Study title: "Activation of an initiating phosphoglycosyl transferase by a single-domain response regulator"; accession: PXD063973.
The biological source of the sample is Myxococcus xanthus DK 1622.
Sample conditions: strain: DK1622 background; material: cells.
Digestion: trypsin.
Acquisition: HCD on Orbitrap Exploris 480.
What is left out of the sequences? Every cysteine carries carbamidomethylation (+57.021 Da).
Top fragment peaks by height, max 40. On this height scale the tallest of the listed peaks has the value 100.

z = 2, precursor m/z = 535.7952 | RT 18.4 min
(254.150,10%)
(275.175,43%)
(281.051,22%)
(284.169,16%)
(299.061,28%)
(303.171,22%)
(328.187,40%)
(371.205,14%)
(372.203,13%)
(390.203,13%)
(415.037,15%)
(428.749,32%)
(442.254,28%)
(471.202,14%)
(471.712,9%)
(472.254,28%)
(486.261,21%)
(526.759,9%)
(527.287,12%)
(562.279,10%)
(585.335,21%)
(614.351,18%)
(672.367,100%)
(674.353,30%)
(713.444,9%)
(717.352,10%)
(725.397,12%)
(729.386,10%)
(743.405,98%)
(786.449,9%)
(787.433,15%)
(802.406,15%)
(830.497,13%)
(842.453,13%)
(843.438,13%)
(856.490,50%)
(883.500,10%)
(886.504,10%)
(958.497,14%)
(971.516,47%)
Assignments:
y2: 284.17
b3: 328.19
y3: 371.21
y7++: 372.20
y8++: 428.75
y4: 472.25
b5: 486.26
prec-NH3++: 527.29
y5: 585.34
y6: 672.37
y7-H2O: 725.40
y7: 743.41
y8: 856.49
y9: 971.52
Match: VDLASITSHK
Confidence: 0.99
Modified residues: none; Formula: C46H79N13O16; Intensity explained: 55%; Bonds covered: 8 of 9; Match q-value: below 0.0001; Protein match: Cysteine desulfurase IscS (iscS, Q1D2G6); Location: 250-259; Taxon: Myxococcus xanthus; Neutral mass: 1069.576 Da; Stretches of unproven order: H9-K10